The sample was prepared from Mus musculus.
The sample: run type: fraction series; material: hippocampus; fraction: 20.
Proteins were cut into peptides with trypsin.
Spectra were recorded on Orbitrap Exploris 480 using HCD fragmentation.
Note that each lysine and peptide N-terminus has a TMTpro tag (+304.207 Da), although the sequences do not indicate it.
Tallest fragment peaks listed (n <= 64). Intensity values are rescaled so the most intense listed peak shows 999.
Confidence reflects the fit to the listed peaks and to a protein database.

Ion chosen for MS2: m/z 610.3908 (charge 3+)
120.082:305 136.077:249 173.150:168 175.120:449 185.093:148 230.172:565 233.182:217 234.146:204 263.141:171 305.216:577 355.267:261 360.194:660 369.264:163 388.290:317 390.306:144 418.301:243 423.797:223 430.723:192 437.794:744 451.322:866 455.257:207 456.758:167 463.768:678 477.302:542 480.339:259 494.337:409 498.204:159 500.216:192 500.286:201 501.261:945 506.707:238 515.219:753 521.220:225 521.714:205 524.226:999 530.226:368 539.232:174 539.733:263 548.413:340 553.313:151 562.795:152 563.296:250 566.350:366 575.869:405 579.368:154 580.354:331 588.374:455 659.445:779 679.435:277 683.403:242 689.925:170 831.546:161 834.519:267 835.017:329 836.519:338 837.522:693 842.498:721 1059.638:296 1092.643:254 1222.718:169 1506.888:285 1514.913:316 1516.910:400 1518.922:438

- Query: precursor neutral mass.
  1828.151 Da = 3 × (m/z − 1.00728).

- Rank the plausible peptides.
  KHIYIDK
Certainty: high, 99%

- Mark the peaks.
  451.322 (y1); 566.350 (y2); 679.435 (y3); 842.498 (y4); 1092.643 (y6); 369.264 (b1^2); 437.794 (b2^2); 494.337 (b3^2); 575.869 (b4^2); 689.925 (b6^2); 136.077 (Y immonium); 305.216 (cleaved tag)

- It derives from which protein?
  Succinate--CoA ligase [ADP/GDP-forming] subunit alpha, mitochondrial (Suclg1, Q9WUM5), residues 48 to 54.